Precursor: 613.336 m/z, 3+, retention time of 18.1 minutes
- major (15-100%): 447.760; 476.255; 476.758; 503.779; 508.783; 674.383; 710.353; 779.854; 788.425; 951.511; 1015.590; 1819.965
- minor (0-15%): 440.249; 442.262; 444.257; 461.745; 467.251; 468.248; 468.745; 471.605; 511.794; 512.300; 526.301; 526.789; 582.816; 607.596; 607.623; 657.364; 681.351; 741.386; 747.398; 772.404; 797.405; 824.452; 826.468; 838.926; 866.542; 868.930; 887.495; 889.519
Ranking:
1) KAHLMEIQVNGGTIAQK, probability 0.90
PTMs: none
Chemical formula: C79H136N24O24S
Cleavages seen: 4 of 16
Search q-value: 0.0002
Precursor neutral mass: 1836.986 Da
Residues the ladder does not order: K1-E6, I7-Q8, G11-K17
Assignments: 442.262 (y4-NH3), 444.257 (y9++), 467.251 (b8-H2O++), 476.255 (b8++), 582.816 (b10++), 657.364 (y7-NH3), 674.383 (y7), 681.351 (b13-H2O++), 710.353 (b6), 788.425 (y8), 887.495 (y9), 951.511 (b8)

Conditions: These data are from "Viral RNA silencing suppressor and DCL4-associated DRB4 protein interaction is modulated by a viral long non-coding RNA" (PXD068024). Source organism: Nicotiana benthamiana. The sample: material: leaf; treatment: TurboID-EYFP-p14 (bait); extract: streptavidin enrichment of biotinylated proteins; dose: 200 µM biotin; time: 40 h post-infiltration plus 6 h biotin; method: timsTOF Pro 2, DDA. Protease for the digest: trypsin.